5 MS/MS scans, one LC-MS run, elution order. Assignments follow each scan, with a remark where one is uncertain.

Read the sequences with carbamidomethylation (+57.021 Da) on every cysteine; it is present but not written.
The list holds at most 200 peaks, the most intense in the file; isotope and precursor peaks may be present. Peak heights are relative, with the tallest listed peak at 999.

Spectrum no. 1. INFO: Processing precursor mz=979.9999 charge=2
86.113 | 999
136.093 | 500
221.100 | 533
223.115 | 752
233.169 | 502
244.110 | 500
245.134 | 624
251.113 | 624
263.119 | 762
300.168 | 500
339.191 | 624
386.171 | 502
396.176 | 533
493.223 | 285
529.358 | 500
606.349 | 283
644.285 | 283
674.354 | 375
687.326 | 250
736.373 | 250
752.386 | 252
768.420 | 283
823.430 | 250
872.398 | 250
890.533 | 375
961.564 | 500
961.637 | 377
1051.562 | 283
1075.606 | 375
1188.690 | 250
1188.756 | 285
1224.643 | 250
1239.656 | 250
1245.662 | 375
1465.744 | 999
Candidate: GSVSYGYGLNATFLQLLR - strong
Chemical formula: C90H139N23O26
Bond coverage: 4 of 17
Residues the ladder does not order: G1-G8, T12-R18
Peaks accounted for:
- y7, 890.53
- y8, 961.56
- y9, 1075.61
- y10, 1188.69

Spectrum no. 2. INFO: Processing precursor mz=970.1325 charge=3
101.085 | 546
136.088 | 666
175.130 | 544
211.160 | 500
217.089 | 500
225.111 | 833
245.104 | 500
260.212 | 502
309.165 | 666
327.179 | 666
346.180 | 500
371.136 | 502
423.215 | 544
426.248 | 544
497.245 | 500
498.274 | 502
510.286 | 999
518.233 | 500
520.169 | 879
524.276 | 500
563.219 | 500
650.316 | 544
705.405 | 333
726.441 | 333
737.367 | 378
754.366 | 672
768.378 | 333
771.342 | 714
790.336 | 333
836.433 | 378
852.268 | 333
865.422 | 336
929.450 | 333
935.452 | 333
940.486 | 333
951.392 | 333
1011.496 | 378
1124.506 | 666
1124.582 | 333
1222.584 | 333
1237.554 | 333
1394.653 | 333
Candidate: ENIPTQVVSAPCFDLLIEQDESYLK - weak
Peaks accounted for:
- y8-H2O++, 497.25
- y4, 510.29
- y6-NH3, 737.37
- y6, 754.37
- y7-NH3, 865.42
- y15++, 935.45
- y8, 1011.50
- y9, 1124.58

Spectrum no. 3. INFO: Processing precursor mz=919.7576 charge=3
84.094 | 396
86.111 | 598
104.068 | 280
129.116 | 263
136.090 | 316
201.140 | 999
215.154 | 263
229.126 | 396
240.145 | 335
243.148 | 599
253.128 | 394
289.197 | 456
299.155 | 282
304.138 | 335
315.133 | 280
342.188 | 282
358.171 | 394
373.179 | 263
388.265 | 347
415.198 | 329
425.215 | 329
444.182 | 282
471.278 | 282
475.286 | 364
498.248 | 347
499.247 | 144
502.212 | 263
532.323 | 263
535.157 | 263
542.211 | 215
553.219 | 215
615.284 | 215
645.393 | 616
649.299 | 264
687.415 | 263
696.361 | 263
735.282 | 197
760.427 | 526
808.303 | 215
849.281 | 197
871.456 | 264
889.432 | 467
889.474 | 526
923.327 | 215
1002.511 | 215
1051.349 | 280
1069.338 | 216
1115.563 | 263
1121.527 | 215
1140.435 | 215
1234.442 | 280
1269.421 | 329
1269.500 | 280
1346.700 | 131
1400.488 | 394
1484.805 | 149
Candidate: AAGTSFCMNEAEMIELIEDIGSVAAK - strong
Chemical formula: C116H189N29O42S3
Bond coverage: 11 of 25
Residues the ladder does not order: A1-A11, I14-L16, A24-K26
Peaks accounted for:
- y3, 289.20
- int(NEA), 315.13
- int(DIGS), 373.18
- y4, 388.27
- int(NEAE), 444.18
- y5, 475.29
- y6, 532.32
- y7, 645.39
- y8, 760.43
- b8-H2O, 808.30
- y9-H2O, 871.46
- y9, 889.47
- b9-NH3, 923.33
- y10, 1002.51
- b11, 1140.44
- b12, 1269.50
- b13, 1400.49

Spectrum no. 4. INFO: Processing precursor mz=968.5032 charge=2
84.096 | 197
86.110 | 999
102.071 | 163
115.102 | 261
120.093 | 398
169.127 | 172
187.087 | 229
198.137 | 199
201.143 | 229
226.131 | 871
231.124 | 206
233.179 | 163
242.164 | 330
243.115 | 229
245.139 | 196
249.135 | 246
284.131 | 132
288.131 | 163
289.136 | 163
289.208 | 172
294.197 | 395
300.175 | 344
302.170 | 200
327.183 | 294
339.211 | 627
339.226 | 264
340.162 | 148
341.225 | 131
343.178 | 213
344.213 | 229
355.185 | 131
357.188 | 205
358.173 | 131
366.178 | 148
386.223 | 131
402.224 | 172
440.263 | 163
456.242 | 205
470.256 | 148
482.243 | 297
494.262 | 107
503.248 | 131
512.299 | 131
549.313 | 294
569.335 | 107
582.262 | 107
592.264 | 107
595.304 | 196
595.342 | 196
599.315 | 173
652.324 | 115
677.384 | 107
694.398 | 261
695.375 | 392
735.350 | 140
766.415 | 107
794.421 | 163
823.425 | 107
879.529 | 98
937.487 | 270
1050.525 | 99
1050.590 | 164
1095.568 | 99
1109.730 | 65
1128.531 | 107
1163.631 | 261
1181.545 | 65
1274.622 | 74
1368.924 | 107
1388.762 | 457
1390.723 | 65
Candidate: ADLFTPQLINEVIGMFK - strong
Chemical formula: C90H142N20O25S
Bond coverage: 8 of 16
Residues the ladder does not order: A1-T5, P6-Q7, G14-K17
Peaks accounted for:
- y4, 482.24
- y5, 595.34
- y6-NH3, 677.38
- y6, 694.40
- y7, 823.43
- y8, 937.49
- y9, 1050.59
- b10-H2O, 1095.57
- y10, 1163.63
- y12, 1388.76

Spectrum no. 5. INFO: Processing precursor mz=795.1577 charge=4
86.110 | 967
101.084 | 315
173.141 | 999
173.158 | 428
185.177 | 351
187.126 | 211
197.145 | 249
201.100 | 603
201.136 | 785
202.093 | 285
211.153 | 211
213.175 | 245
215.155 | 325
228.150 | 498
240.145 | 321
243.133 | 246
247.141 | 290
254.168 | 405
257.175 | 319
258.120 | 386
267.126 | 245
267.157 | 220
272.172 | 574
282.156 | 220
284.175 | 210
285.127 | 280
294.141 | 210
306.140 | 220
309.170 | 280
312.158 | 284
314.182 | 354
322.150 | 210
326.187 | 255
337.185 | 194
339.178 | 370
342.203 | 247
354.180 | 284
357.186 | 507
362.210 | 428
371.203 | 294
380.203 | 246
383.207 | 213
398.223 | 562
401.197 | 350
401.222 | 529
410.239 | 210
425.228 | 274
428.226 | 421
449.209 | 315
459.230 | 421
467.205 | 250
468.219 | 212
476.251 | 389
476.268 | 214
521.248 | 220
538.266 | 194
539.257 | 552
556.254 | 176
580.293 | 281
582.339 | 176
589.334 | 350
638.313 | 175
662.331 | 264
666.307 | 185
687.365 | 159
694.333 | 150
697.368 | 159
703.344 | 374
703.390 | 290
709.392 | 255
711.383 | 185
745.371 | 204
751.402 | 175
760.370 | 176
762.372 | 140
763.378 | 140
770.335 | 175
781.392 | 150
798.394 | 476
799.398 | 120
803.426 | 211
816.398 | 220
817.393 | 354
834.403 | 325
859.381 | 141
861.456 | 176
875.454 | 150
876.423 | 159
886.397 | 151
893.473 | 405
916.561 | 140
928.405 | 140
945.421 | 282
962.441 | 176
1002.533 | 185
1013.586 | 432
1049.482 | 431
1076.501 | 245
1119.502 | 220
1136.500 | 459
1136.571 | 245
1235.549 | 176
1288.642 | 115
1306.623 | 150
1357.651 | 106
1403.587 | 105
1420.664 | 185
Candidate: SLAEINSTIM(ox)VIVQEINAVSSQMNLNSQK - strong
Chemical formula: C133H229N37O48S2
Bond coverage: 15 of 28
Residues the ladder does not order: S1-E4, I5-T8, I9-M10, V11-I12, V13-I16, S27-K29
Peaks accounted for:
- y3, 362.21
- b4-H2O, 383.21
- b4, 401.20
- y4-NH3, 459.23
- y4, 476.25
- y5, 589.33
- b7-H2O, 697.37
- y6, 703.39
- b8-H2O, 798.39
- b8-H2O isotope, 799.40
- b8, 816.40
- y7-NH3, 817.39
- y7, 834.40
- y8-NH3, 945.42
- y8, 962.44
- y9, 1049.48
- b10, 1076.50
- y10-NH3, 1119.50
- y10, 1136.57
- y11, 1235.55
- b12, 1288.64
- y12, 1306.62
- y13-NH3, 1403.59
- y13, 1420.66

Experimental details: The study profiles the whole proteomes of 7 Helicobacter pylori strains by LC-MS/MS. It searches the data against a non-redundant tryptic peptide database built from 52 sequenced H. pylori genomes, so that strains without a sequenced genome can also be analysed. Strains are clustered by proteome profile and compared with genome-based clustering, and phosphorylation sites are identified. Protease: trypsin.